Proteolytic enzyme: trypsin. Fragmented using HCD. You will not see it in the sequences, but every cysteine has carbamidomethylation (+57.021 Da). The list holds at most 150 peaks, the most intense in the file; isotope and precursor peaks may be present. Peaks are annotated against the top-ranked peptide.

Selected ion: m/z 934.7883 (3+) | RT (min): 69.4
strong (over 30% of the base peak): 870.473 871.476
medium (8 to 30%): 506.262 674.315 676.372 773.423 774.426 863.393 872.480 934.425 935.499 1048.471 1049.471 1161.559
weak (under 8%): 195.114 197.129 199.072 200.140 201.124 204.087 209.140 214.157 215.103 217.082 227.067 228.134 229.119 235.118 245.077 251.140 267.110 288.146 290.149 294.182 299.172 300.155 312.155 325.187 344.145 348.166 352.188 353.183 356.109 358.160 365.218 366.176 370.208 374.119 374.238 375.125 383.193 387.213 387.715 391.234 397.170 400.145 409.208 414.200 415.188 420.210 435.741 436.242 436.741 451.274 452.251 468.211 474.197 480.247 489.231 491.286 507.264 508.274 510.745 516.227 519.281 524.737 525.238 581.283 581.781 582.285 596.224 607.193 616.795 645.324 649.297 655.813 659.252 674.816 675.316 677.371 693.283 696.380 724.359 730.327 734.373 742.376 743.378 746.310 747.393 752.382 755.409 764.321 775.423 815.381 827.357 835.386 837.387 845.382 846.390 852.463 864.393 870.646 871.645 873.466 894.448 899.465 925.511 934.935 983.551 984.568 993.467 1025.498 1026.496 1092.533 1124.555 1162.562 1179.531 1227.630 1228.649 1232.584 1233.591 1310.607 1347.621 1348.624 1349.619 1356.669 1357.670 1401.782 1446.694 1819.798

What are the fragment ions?
  294.182 y2
  365.218 y3
  480.247 y4
  676.372 y6
  773.423 y7
  387.213 y7(2+)
  870.473 y8
  435.741 y8(2+)
  983.551 y9
  1227.630 y11
  1356.669 y12
  649.297 b6
  764.321 b7
  863.393 b8
  1048.471 b10
  524.737 b10(2+)
  1161.559 b11
  581.283 b11(2+)
  1232.584 b12
  616.795 b12(2+)
  1347.621 b13
  674.315 b13(2+)
  1446.694 b14
  1819.798 b17
  755.409 y7-H2O
  852.463 y8-H2O
  288.146 b3-H2O
  746.310 b7-H2O
  845.382 b8-H2O
  516.227 b10-NH3(2+)
  195.114 int(PP)
  197.129 int(PV)
  200.140 int(NL-CO)
  215.103 int(VD)
  217.082 int(ED-CO)
  227.067 int(ED-H2O)
  228.134 int(NL)
  229.119 int(EV)
  235.118 int(PH)
  245.077 int(ED)
  267.110 int(HE)
  299.172 int(ANL)
  300.155 int(LAD)
  312.155 int(PVD)
  344.145 int(EVD)
  348.166 int(HEV-H2O)
  356.109 int(EDE-H2O)
  358.160 int(DEI)
  366.176 int(HEV)
  370.208 int(ANLA)
  374.119 int(EDE)
  383.193 int(PVDA)
  391.234 int(PPPV)
  409.208 int(PPVD)
  414.200 int(NLAD)
  506.262 int(PPPVD)
  693.283 int(PHEVDD)
  387.715 y7(2+) isotope
  436.242 y8(2+) isotope
  436.741 y8(2+) 2nd isotope
  507.264 int(PPPVD) isotope
  525.238 b10(2+) isotope
  581.781 b11(2+) isotope
  582.285 b11(2+) 2nd isotope
  674.816 b13(2+) isotope
  675.316 b13(2+) 2nd isotope
  677.371 y6 isotope
  774.426 y7 isotope
  775.423 y7 2nd isotope
  846.390 b8-H2O isotope
  864.393 b8 isotope
  871.476 y8 isotope
  872.480 y8 2nd isotope
  1049.471 b10 isotope
  1162.562 b11 isotope
  1233.591 b12 isotope
  1348.624 b13 isotope
  1349.619 b13 2nd isotope
  1357.670 y12 isotope

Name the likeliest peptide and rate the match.
APHEVDDVANLADVEDEIPPPVDAFK
Estimated confidence: very high, 99%
Other contenders: nothing close
Likely also present: SLGDNEEVMFDIVEGSK, charge 2, m/z 934.93; its peaks: b2 201.124, y4 420.210, y5 519.281, y7 747.393, y9 1025.498